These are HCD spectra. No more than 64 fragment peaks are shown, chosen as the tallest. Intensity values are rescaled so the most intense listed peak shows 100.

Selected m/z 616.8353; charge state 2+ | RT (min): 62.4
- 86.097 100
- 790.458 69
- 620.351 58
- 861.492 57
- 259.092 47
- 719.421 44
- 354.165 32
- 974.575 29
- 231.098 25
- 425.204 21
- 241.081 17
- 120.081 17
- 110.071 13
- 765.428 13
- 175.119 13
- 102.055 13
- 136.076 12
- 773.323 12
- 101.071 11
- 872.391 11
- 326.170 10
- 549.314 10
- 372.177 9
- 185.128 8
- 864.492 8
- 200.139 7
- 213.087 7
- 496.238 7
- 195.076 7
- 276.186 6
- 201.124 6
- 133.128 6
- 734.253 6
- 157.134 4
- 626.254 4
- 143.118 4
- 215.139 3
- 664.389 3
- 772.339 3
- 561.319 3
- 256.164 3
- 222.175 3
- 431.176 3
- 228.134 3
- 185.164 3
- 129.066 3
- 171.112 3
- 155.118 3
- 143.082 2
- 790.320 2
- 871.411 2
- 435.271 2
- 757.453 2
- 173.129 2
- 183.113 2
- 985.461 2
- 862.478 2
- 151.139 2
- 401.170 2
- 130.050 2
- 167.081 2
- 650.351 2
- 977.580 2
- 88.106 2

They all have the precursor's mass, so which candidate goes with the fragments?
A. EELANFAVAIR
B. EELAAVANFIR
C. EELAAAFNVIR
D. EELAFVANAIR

B
Count of matched b and y ions: 6 for A, 10 for B, 7 for C and 6 for D.

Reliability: very high, 99%
Ions assigned:
* 175.119 = y1
* 435.271 = y3
* 549.314 = y4
* 620.351 = y5
* 719.421 = y6
* 790.458 = y7
* 861.492 = y8
* 974.575 = y9
* 259.092 = b2
* 372.177 = b3
* 241.081 = b2-H2O
* 354.165 = b3-H2O
* 425.204 = b4-H2O
* 496.238 = b5-H2O
* 102.055 = a1
* 231.098 = a2
* 143.082 = internal AA
* 143.118 = internal AV-CO
* 157.134 = internal LA-CO
* 171.112 = internal AV
* 185.128 = internal LA
* 256.164 = internal LAA
* 86.097 = immonium L/I
* 120.081 = immonium F